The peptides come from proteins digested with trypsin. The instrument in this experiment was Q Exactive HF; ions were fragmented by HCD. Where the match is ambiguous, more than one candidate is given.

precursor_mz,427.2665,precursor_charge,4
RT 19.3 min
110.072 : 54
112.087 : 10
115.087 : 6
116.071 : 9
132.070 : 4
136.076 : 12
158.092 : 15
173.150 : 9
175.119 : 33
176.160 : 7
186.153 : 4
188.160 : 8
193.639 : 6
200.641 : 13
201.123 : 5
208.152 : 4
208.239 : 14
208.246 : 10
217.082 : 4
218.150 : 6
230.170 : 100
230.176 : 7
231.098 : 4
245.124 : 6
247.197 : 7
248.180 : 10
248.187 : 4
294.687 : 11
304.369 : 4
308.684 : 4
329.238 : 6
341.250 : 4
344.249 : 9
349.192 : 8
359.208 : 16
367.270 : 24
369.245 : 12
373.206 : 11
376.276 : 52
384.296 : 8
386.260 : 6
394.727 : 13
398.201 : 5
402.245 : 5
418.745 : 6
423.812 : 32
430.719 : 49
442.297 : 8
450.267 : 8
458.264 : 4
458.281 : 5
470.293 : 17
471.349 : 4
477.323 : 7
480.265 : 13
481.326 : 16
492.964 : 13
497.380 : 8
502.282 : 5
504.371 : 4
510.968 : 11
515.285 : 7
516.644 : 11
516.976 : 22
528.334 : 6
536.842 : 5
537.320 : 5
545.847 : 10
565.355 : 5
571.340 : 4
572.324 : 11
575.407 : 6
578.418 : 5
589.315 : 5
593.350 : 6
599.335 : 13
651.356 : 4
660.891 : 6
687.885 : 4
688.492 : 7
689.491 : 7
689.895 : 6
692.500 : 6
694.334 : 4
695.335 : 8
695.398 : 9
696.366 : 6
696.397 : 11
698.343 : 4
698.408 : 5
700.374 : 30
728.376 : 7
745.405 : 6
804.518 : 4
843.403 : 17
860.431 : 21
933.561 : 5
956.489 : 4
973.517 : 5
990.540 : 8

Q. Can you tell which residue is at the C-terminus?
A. Lysine, symbol K.

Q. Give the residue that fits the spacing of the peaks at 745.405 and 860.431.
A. Observed difference: 115.026. Matching residue: aspartate (D). Residue mass: 115.027.

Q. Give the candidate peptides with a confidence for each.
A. (tmt)-RTEEDLK(tmt)K(tmt) (prob. 99%)

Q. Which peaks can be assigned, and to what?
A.
112.087 → immonium R-NH3
193.639 → b1++
230.170 → intact tag
308.684 → b3++
367.270 → y2++
373.206 → b4++
376.276 → y1
423.812 → y3++
430.719 → b5++
470.293 → b2-NH3
481.326 → y4++
536.842 → y5-H2O++
545.847 → y5++
599.335 → b3-NH3
660.891 → y7++
728.376 → b4-NH3
745.405 → b4
843.403 → b5-NH3
860.431 → b5
956.489 → b6-NH3
973.517 → b6

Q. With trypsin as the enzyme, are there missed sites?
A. The sequence shows 2: after R1 and K7.

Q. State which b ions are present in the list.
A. b1, b3, b4, b5 and b6.